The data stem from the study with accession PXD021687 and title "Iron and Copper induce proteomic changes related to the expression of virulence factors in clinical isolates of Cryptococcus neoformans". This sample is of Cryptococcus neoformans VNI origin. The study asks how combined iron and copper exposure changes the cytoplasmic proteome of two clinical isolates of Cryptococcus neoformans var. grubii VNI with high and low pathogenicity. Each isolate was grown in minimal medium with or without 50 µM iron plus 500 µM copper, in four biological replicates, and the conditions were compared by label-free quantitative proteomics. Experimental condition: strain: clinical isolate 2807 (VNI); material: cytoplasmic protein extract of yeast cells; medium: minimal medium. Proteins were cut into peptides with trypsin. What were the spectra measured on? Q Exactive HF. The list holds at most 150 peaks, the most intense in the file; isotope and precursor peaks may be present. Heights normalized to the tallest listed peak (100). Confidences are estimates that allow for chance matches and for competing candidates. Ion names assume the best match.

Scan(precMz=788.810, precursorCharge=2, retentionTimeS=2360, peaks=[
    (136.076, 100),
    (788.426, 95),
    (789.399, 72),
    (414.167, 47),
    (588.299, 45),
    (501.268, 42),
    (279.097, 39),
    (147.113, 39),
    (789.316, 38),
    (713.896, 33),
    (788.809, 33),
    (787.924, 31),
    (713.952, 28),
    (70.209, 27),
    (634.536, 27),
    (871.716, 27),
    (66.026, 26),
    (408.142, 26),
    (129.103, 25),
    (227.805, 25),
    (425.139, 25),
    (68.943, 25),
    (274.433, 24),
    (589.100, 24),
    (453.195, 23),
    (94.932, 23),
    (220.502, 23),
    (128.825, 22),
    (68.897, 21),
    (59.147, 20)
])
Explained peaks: 147.113 [y1 +K], 501.268 [y5], 588.299 [y6 +S], 279.097 [b2 +YD], 129.103 [y1-H2O], 414.167 [a3], 788.809 [precursor^2], 408.142 [DYE internal], 136.076 [imm. Y], 789.316 [precursor^2 iso1]
Proposed sequence: YDYEEC[+57.0215]ESGPAEK
Confidence in the match: high, 90%
PTMs: carbamidomethylation on C6
Explained intensity: 41%
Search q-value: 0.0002
Source protein: phosphoglucomutase (alpha-D-glucose-1,6-bisphosphate-dependent) (CNAG_06313, J9W313)
Residues: 425-437
Taxon: Cryptococcus neoformans
Neutral mass: 1575.605 Da